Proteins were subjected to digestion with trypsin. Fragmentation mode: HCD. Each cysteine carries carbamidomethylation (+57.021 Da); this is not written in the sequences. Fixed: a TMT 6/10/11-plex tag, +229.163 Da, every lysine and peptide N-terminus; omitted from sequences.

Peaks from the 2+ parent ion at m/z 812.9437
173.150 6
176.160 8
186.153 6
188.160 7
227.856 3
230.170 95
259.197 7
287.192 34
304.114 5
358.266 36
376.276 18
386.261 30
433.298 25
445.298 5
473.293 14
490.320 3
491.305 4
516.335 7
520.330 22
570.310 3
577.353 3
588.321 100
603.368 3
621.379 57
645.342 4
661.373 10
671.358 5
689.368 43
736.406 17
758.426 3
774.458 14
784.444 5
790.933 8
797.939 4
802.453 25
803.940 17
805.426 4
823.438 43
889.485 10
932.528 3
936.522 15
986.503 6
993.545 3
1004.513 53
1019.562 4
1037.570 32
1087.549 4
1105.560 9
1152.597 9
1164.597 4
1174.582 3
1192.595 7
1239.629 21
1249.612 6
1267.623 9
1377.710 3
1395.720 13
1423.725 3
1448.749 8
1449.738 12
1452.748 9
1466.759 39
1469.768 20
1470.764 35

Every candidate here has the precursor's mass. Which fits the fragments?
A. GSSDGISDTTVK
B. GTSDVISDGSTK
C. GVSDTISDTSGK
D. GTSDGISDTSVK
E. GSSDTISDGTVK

C

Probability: 0.99
Fragment assignments:
  230.170 cleaved tag
  259.197 a1
  287.192 b1
  304.114 internal SDT
  358.266 a2
  376.276 y1
  386.261 b2
  433.298 y2
  445.298 a3
  473.293 b3
  520.330 y3
  570.310 b4-H2O
  588.321 b4
  603.368 y4-H2O
  621.379 y4
  661.373 a5
  671.358 b5-H2O
  689.368 b5
  736.406 y5
  774.458 a6
  784.444 b6-H2O
  802.453 b6
  803.940 p-H2O++
  805.426 y6-H2O
  823.438 y6
  889.485 b7
  936.522 y7
  986.503 b8-H2O
  1004.513 b8
  1019.562 y8-H2O
  1037.570 y8
  1087.549 b9-H2O
  1105.560 b9
  1152.597 y9
  1164.597 a10
  1174.582 b10-H2O
  1192.595 b10
  1239.629 y10
  1249.612 b11